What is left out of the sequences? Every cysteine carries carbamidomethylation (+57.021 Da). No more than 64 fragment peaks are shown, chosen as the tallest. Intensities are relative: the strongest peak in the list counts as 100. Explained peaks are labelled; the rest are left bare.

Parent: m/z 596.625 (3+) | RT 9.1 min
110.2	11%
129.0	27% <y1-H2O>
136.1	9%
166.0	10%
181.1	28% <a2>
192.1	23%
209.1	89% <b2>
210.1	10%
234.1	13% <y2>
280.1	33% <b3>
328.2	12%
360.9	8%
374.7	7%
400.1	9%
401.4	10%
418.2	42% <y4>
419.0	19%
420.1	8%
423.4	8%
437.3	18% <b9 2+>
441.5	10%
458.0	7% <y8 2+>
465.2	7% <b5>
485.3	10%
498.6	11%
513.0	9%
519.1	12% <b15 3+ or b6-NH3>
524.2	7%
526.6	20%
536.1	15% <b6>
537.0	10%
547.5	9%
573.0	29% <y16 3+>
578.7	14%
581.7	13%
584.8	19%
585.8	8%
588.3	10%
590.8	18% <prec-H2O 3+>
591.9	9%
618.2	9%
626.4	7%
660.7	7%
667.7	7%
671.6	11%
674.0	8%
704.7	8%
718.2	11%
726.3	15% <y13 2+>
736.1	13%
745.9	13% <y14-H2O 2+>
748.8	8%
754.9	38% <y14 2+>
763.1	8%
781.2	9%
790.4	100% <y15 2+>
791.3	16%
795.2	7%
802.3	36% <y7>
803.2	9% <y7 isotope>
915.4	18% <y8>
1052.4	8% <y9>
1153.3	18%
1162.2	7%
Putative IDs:
#1 AHAGQAVTHISCHPSSK - 0.99
Modified residues: only the fixed ones
Chemical formula: C74H118N26O24S
Intensity explained: 56%
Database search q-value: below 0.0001
Measured neutral mass: 1786.853 Da
Residues the ladder does not order: V7-T8, S11-H13, P14-S15, S16-K17

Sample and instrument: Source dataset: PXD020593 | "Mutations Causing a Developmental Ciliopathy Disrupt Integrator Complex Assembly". The study's record names Drosophila melanogaster and Homo sapiens. The proteins had been digested by trypsin. Mass spectrometer: Orbitrap Fusion. Fragment masses are of low resolution, good to about 0.5 m/z.